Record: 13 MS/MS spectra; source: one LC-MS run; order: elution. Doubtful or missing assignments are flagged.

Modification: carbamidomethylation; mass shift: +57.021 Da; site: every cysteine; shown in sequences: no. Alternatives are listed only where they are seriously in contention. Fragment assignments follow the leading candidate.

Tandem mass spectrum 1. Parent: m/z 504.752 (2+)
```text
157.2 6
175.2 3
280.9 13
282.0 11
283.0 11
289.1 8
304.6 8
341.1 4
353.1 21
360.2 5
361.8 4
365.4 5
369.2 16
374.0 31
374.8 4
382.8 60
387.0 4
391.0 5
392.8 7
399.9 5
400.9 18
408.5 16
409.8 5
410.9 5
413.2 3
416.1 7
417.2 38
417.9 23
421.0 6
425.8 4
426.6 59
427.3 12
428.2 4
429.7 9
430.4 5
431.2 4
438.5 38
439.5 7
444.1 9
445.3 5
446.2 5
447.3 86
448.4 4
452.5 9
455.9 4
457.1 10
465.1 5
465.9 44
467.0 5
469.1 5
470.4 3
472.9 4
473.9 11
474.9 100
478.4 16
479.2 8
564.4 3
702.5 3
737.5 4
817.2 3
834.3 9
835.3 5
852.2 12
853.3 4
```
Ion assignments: 175.2 y1 | 289.1 y3 | 382.8 y6++ | 447.3 y7++ | 834.3 b7 | 417.9 b7++ | 835.3 b7 M+1
Ranked matches:
- DEYRRGGR: medium

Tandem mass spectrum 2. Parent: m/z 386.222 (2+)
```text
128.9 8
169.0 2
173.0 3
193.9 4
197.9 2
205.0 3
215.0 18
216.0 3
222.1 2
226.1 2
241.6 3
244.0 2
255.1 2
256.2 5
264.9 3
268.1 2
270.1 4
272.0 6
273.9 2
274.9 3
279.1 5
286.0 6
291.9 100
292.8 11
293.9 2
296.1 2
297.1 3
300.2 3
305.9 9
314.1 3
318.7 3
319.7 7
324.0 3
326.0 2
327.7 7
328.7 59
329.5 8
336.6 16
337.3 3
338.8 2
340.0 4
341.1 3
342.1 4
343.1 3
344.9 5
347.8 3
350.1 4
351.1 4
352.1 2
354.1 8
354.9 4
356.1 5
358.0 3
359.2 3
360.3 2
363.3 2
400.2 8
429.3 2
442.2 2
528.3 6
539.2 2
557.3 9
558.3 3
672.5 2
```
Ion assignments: 215.0 y2 | 400.2 y4 | 528.3 y5 | 328.7 y7++ | 173.0 b2 | 244.0 b3 | 429.3 b5 | 557.3 b6 | 354.1 b4-H2O | 539.2 b6-H2O | 558.3 b6 M+1
Ranked matches:
- DGAKGKPV: high

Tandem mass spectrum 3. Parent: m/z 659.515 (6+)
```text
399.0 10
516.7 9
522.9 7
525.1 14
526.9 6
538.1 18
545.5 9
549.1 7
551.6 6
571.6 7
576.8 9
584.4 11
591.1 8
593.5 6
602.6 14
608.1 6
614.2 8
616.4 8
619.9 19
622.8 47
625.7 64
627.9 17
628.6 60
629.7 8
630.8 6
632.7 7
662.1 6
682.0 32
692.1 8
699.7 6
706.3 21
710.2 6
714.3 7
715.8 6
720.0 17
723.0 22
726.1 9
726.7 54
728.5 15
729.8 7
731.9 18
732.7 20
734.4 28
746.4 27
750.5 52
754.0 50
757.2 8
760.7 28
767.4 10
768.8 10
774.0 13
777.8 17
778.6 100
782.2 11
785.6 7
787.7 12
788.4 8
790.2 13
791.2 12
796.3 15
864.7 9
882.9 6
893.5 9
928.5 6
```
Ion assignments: none made
Ranked matches: no peptide assigned

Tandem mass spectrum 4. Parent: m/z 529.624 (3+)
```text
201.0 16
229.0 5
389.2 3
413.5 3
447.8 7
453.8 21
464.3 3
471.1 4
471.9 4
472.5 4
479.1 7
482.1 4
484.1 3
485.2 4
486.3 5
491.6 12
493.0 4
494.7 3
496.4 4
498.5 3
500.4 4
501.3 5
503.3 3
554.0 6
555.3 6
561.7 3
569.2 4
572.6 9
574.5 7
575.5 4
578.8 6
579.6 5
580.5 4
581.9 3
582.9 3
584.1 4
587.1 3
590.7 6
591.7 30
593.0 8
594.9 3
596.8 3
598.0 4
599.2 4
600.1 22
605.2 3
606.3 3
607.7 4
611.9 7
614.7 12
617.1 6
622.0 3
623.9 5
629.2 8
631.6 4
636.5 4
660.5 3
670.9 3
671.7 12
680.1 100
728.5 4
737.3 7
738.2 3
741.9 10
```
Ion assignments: none made
Ranked matches: not identified

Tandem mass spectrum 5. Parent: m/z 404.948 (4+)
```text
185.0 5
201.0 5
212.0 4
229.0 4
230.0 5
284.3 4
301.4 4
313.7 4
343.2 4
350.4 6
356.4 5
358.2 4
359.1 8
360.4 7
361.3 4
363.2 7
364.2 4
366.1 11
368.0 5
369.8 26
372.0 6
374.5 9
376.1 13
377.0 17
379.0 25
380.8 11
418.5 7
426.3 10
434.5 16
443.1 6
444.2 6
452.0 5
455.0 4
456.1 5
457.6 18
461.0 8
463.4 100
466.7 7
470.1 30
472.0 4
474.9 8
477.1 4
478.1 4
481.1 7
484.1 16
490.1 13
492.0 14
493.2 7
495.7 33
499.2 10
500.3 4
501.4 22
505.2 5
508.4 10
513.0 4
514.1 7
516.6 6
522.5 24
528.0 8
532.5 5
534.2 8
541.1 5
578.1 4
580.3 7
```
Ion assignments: 369.8 y6++ | 426.3 y7++ | 470.1 y8++ | 434.5 y11+++ | 463.4 y12+++ | 501.4 y13+++ | 230.0 b2
Ranked matches:
- DNSFSKSLGFKYHS: fairly high

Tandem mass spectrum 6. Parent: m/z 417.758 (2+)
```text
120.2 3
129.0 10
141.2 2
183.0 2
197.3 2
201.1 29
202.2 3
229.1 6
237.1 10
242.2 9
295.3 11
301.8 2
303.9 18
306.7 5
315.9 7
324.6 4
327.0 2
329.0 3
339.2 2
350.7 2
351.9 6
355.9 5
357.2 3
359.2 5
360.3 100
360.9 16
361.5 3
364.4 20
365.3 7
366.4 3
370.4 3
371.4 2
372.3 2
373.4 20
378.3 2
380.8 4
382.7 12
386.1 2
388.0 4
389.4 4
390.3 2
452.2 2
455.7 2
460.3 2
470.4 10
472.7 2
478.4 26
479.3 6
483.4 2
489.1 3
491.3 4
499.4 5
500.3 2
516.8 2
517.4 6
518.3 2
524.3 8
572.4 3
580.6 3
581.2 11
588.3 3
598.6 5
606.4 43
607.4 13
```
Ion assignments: 237.1 y2 | 478.4 y4 | 606.4 y5 | 303.9 y5++ | 360.3 y6++ | 229.1 b2 | 357.2 b3 | 470.4 b4 | 598.6 b5 | 373.4 b6++ | 452.2 b4-H2O | 201.1 a2 | 120.2 imm F | 479.3 y4 M+1 | 607.4 y5 M+1
Ranked matches:
- DIKIKFA: fairly high

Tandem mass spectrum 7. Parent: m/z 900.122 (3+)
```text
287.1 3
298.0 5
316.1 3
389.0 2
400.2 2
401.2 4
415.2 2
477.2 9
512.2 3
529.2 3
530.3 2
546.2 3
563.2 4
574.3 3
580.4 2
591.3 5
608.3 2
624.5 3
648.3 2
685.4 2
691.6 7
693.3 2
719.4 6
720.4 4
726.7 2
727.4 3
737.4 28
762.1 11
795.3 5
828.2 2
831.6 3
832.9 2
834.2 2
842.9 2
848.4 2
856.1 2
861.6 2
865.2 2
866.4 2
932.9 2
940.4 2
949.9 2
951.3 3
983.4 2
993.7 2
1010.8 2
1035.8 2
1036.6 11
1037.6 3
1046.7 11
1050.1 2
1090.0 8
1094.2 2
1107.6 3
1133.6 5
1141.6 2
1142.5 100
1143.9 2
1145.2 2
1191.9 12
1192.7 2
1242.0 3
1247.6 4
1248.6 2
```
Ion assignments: none made
Ranked matches: no reliable match

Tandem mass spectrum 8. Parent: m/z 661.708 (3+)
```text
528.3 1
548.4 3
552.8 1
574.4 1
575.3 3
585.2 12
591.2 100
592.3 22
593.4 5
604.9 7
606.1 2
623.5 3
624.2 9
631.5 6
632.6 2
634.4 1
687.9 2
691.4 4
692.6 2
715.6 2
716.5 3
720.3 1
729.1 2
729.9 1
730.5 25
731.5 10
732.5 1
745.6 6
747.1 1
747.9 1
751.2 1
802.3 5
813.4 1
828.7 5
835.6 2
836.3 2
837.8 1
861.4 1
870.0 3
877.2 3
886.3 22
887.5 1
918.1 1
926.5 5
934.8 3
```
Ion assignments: none made
Ranked matches: no peptide assigned

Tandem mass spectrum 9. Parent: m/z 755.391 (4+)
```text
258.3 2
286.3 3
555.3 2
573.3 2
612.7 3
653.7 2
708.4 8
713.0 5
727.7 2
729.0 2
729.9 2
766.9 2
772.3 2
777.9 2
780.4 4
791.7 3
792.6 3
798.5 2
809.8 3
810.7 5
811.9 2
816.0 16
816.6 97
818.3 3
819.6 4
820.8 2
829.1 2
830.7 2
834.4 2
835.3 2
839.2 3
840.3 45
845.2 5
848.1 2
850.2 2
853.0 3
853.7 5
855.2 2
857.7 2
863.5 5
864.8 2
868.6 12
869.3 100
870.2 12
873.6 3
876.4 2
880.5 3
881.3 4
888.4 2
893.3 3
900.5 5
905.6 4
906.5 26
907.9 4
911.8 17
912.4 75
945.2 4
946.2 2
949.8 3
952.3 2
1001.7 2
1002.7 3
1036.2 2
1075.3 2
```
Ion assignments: 945.2 y18++ | 1001.7 y19++ | 1075.3 y20++ | 869.3 y25+++ | 911.8 y26+++ | 286.3 b3 | 780.4 b15++ | 555.3 b6-H2O
Ranked matches:
- DGLESAPEAFIGMLQGKNSGKTIVKIADE: fairly high

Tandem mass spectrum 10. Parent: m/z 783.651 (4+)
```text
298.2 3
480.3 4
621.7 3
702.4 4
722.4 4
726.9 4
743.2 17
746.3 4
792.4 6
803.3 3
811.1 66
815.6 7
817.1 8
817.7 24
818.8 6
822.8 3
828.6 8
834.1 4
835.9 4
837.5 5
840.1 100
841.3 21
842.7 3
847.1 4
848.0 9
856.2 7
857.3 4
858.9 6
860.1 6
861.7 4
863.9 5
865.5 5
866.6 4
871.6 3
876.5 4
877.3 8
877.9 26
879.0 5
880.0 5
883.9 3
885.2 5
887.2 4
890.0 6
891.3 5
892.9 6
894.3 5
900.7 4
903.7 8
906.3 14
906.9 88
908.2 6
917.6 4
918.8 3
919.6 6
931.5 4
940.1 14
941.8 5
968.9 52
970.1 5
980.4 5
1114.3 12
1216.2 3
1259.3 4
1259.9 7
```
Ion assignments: 743.2 y19+++ | 811.1 y21+++ | 1259.3 y22++ | 840.1 y22+++ | 906.9 y24+++ | 968.9 y26+++ | 906.3 b9 | 298.2 b3-H2O | 877.9 y23+++ or b16-NH3++
Ranked matches:
- DISVSISGFPTIMFFKANDKVNPVRYEG: fairly high

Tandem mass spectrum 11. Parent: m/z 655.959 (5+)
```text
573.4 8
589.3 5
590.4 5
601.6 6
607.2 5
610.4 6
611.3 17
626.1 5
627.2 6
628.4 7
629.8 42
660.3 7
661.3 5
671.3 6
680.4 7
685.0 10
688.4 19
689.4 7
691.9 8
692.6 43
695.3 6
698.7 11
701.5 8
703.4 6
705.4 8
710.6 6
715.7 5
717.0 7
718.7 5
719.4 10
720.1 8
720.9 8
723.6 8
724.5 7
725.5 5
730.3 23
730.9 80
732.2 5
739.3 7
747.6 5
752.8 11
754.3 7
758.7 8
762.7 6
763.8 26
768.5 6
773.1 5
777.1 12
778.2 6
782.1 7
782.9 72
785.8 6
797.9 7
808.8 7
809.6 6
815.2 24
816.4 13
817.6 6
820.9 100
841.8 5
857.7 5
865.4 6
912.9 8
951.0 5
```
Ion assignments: none made
Ranked matches: unidentified

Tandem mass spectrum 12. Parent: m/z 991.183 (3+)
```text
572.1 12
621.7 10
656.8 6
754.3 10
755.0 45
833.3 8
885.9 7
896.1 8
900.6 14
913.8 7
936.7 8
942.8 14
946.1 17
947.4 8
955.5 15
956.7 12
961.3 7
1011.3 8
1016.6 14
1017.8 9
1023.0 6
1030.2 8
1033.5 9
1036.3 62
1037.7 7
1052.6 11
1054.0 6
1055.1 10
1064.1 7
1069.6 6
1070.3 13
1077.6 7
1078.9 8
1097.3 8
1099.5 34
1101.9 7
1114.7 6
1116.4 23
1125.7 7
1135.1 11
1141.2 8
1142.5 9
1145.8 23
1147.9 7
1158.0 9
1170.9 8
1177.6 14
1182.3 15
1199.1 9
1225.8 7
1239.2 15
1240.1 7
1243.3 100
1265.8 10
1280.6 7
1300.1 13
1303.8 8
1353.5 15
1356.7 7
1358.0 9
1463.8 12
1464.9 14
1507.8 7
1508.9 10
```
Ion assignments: none made
Ranked matches: not identified

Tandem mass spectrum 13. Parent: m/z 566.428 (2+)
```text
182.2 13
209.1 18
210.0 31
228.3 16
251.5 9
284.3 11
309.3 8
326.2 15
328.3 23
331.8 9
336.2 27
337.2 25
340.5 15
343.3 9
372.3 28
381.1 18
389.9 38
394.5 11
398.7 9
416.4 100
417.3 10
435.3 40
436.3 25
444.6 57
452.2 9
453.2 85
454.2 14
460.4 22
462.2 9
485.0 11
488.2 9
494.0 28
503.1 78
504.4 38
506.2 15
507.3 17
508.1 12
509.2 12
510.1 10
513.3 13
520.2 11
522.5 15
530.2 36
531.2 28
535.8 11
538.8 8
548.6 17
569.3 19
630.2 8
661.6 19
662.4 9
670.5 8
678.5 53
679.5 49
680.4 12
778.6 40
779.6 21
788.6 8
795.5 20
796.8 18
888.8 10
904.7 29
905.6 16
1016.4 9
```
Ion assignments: none made
Ranked matches: not identified

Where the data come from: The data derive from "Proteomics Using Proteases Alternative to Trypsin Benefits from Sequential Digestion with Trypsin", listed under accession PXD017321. Sample origin: Schizosaccharomyces pombe OY26. The study compares proteases alternative to trypsin (elastase, AspN, GluC, chymotrypsin, proteinase K), alone or in sequential digestion with trypsin, for protein identification and sequence coverage in fission yeast whole cell lysates. The runs deposited here are replicate digests of one lysate with AspN or GluC. Conditions of this sample: strain: oy26; material: whole cell lysate; extract: in-gel digest with AspN. The proteins underwent Asp-N digestion. Fragmentation by CID; spectra measured on LTQ Orbitrap Elite. Low-resolution MS/MS; allow 0.5 m/z on fragment masses.